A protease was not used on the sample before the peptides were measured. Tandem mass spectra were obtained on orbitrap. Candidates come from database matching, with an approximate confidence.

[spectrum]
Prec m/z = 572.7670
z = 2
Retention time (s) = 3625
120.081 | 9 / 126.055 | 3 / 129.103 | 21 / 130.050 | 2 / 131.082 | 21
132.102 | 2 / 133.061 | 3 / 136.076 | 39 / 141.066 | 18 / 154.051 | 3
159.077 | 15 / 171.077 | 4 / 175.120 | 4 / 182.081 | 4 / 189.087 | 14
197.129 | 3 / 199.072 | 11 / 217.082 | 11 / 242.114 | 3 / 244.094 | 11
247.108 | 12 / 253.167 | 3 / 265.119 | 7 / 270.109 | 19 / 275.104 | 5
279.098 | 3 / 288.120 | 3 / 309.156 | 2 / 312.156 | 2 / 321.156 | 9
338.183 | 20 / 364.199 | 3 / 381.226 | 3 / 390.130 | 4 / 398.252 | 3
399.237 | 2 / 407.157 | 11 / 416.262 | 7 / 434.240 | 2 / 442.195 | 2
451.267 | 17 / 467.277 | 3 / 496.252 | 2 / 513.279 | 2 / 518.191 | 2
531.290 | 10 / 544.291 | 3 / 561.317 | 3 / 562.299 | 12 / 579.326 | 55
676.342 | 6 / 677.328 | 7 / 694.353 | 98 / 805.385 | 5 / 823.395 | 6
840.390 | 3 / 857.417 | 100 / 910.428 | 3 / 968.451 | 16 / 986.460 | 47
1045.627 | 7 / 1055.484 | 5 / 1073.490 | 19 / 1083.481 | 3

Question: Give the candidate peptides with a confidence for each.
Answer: ASEYDQIRY (99%)

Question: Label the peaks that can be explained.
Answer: 131.082: a(2); 136.076: Imm-Y; 141.066: b(2)-H2O; 159.077: b(2); 182.081: y(1); 189.087: SE-CO internal; 199.072: SE-H2O internal; 217.082: SE internal; 244.094: DQ internal; 270.109: b(3)-H2O; 279.098: YD internal; 288.120: b(3); 321.156: y(2)-NH3; 338.183: y(2); 398.252: QIR internal; 407.157: YDQ internal; 434.240: y(3)-NH3; 451.267: y(3); 513.279: DQIR internal; 561.317: y(4)-H2O; 562.299: y(4)-NH3; 579.326: y(4); 676.342: y(5)-H2O; 677.328: y(5)-NH3; 694.353: y(5); 840.390: y(6)-NH3; 857.417: y(6); 968.451: y(7)-H2O; 986.460: y(7); 1055.484: y(8)-H2O; 1073.490: y(8)

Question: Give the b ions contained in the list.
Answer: b2 and b3.